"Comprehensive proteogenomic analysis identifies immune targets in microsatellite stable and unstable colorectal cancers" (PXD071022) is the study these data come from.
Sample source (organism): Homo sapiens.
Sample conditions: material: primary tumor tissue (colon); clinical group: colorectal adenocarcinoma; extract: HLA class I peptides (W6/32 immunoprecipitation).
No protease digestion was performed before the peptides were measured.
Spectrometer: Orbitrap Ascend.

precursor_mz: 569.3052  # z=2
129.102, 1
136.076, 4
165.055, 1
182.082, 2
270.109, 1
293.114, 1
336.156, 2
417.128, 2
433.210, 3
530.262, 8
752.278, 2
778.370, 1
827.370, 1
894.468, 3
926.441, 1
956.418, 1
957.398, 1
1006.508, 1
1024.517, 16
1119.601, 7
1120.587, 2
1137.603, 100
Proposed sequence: SRSEYLNRL (leaning); else LPGRKYSPGY (doubtful)
The evidence is split between these peptides.
Explained peaks (top candidate): y7 at 894.468; b8 at 1006.508; parent at 1137.603; imm(Y) at 136.076